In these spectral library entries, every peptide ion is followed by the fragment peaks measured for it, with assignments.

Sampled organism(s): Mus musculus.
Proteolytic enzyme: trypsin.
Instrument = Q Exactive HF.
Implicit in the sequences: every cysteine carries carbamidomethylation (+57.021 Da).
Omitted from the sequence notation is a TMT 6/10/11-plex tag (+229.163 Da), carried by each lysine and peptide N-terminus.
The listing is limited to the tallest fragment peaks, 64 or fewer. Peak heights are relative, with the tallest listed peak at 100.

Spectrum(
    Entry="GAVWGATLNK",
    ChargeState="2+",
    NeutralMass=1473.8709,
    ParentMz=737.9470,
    mz=[101.1009, 110.0719, 120.0812, 159.0920, 173.1290, 173.1498, 175.1193, 176.1601, 186.1532, 188.1599, 229.1677, 230.1141, 230.1707, 248.1813, 259.1975, 273.2132, 277.1686, 287.1922, 301.2071, 301.2443, 313.2443, 315.2596, 329.2395, 330.2343, 330.2715, 333.1923, 343.2544, 358.2294, 372.2458, 376.2764, 429.3033, 433.2979, 457.2980, 473.2932, 490.3198, 506.2768, 522.3438, 553.3307, 562.3400, 572.3619, 603.4049, 615.3835, 643.3782, 652.4009, 675.4337, 700.4003, 704.4523, 743.4425, 771.4358, 775.4925, 828.4541, 832.5117, 844.4928, 854.4741, 872.4847, 985.5707, 1018.5908, 1099.6140, 1100.6051, 1117.6466, 1246.7162, 1317.7646, 1318.7590, 1320.7629],
    intensity=[2, 4, 2, 4, 2, 4, 3, 5, 5, 10, 2, 2, 100, 2, 5, 3, 2, 19, 4, 2, 3, 4, 3, 26, 2, 2, 3, 52, 2, 23, 20, 6, 39, 3, 15, 3, 2, 5, 4, 2, 8, 7, 11, 3, 3, 15, 8, 5, 9, 4, 3, 11, 2, 2, 8, 2, 7, 2, 3, 2, 2, 4, 5, 4],
    ion=["", "", "", "imm(W)", "", "", "", "", "", "", "", "internal GAT", "tag ion", "", "a1+", "", "", "b1+", "", "", "", "", "", "a2+", "", "", "", "b2+", "", "y1+", "a3+", "", "b3+", "y2-NH3+", "y2+", "", "", "", "", "", "y3+", "a4+", "b4+", "", "", "b5+", "y4+", "a6+", "b6+", "y5+", "", "y6+", "a7+", "b7-H2O+", "b7+", "b8+", "y7+", "b9+", "", "", "", "", "", ""]
)
Confidence: 0.99

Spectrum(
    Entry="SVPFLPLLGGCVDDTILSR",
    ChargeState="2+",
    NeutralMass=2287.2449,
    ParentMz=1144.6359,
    mz=[112.0874, 120.0812, 158.0926, 173.1498, 175.1193, 175.1567, 176.1599, 183.1495, 186.1529, 187.1447, 188.1599, 211.1447, 215.1398, 217.1339, 230.1706, 245.1285, 262.1516, 275.0815, 287.1919, 289.2078, 299.1920, 312.1555, 316.1995, 317.2025, 324.2284, 343.2546, 358.2116, 370.2660, 375.2359, 386.2614, 388.2762, 398.2611, 416.2712, 455.2655, 488.3200, 513.3243, 540.3564, 545.3412, 568.3504, 571.3568, 589.3680, 598.3027, 632.3981, 659.4014, 660.3936, 686.3829, 687.3712, 699.4258, 704.3952, 745.4828, 773.4777, 812.4013, 819.4206, 918.4902, 927.4249, 983.6152, 1135.5441, 1192.5656, 1305.6483, 1418.7261, 1498.7792, 1515.7860, 1872.9912, 1873.9957],
    intensity=[2, 3, 3, 4, 12, 2, 5, 8, 2, 2, 4, 10, 3, 12, 40, 18, 4, 3, 4, 21, 8, 2, 3, 100, 4, 2, 11, 6, 5, 3, 47, 9, 66, 3, 4, 6, 2, 5, 2, 3, 40, 2, 23, 2, 34, 2, 2, 2, 25, 12, 18, 3, 3, 2, 2, 3, 3, 9, 5, 2, 3, 17, 5, 7],
    ion=["imm(R-NH3)", "imm(F)", "y1-NH3+", "", "y1+", "", "", "internal LP-CO", "", "internal TI-CO", "", "internal LP", "internal TI", "internal PF-CO", "tag ion", "internal PF", "y2+", "internal GGC", "", "a1+", "", "", "", "b1+", "internal LPL", "", "y3-NH3+", "", "y3+", "", "a2+", "b2-H2O+", "b2+", "internal PFLP", "y4+", "b3+", "", "", "internal PFLPL", "y5-H2O+", "y5+", "internal PLLGGC", "a4+", "", "b4+", "y6-H2O+", "y6-NH3+", "", "y6+", "a5+", "b5+", "", "y7+", "y8+", "", "b7+", "y10+", "y11+", "y12+", "y13+", "", "y14+", "y17+", "y17+ iso1"]
)
Confidence: 0.99

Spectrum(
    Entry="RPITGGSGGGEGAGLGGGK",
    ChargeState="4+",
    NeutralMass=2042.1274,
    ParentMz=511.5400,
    mz=[101.0714, 102.0556, 109.0766, 110.0718, 115.0507, 136.0873, 143.1182, 147.0555, 173.1498, 175.1193, 176.1598, 186.1528, 187.0715, 188.1600, 226.1077, 230.1705, 235.1556, 236.0919, 253.1189, 273.2126, 337.1395, 344.2501, 345.1979, 358.2277, 365.1349, 376.2762, 433.2977, 447.3138, 460.2243, 472.7957, 473.3300, 478.2799, 485.3304, 490.3197, 506.7917, 521.3049, 528.2895, 535.3023, 547.3413, 561.4029, 575.3177, 585.3128, 585.8261, 586.3195, 599.8239, 605.3320, 614.3379, 619.3293, 628.3342, 642.3798, 646.3519, 649.8549, 656.3493, 657.3521, 663.8532, 688.9197, 692.3640, 759.4377, 858.5075, 863.4951, 864.4977, 865.5123, 866.5117, 1069.6001],
    intensity=[7, 23, 16, 7, 8, 21, 12, 15, 6, 18, 8, 7, 11, 9, 9, 100, 13, 19, 6, 10, 16, 6, 6, 10, 17, 56, 23, 9, 12, 7, 6, 12, 6, 32, 18, 14, 8, 45, 82, 9, 6, 12, 33, 24, 52, 6, 6, 8, 93, 6, 13, 15, 9, 15, 21, 6, 20, 22, 12, 19, 25, 12, 15, 6],
    ion=["", "imm(E)", "", "", "", "", "", "", "", "", "", "", "", "", "", "tag ion", "", "", "", "", "", "", "", "", "", "y1+", "y2+", "", "", "", "", "b8++", "", "y3+", "b9++", "", "", "b10++", "y4+", "", "", "", "", "", "b11++", "", "", "b12-H2O++", "b12++", "", "", "", "", "", "b13++", "", "b14++", "", "", "", "", "", "", "b10+"]
)
Confidence: 0.99